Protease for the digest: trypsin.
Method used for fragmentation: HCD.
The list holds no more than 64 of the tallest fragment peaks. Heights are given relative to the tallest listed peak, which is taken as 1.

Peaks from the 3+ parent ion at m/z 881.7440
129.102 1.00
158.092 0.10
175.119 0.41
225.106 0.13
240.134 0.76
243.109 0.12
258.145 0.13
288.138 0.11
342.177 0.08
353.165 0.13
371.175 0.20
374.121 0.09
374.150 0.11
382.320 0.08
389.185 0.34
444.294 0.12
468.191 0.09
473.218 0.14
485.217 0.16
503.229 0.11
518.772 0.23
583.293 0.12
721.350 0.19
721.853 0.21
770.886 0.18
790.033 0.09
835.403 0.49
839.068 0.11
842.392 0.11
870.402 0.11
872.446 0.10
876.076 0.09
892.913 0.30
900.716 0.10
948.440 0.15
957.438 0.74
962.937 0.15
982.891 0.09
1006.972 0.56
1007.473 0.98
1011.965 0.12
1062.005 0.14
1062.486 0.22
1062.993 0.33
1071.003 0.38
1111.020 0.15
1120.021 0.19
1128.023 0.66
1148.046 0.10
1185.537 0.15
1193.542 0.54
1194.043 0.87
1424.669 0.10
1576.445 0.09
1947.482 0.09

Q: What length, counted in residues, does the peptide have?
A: 21 residues.

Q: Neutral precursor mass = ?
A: Neutral mass: 2642.210 Da; formula: (m/z − 1.00728) × 3.

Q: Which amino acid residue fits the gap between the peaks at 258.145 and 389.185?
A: The gap amounts to 131.040; the matching residue is methionine (M) at residue mass 131.040.

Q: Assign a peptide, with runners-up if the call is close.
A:
1) EKMNQVEDEVFEEFC[Carbamidomethyl]REIGVR 0.99

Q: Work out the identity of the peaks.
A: 175.12 -> y1 | 444.29 -> y4 | 518.77 -> y8^2 | 583.29 -> y9^2 | 721.35 -> y11^2 | 770.89 -> y12^2 | 835.40 -> y13^2 | 892.91 -> y14^2 | 957.44 -> y15^2 | 1006.97 -> y16^2 | 1071.00 -> y17^2 | 1128.02 -> y18^2 | 1193.54 -> y19^2 | 258.15 -> b2 | 389.19 -> b3 | 503.23 -> b4 | 158.09 -> y1-NH3 | 872.45 -> y7-NH3 | 1424.67 -> y11-NH3 | 948.44 -> y15-H2O^2 | 1062.01 -> y17-H2O^2 | 1062.49 -> y17-NH3^2 | 240.13 -> b2-H2O | 371.18 -> b3-H2O | 485.22 -> b4-H2O | 876.08 -> p-NH3^3 | 243.11 -> internal NQ | 342.18 -> internal NQV | 374.12 -> internal EDE | 374.15 -> internal MNQ | 473.22 -> internal MNQV | 721.85 -> y11^2 isotope | 1007.47 -> y16^2 isotope | 1062.99 -> y17-NH3^2 isotope | 1194.04 -> y19^2 isotope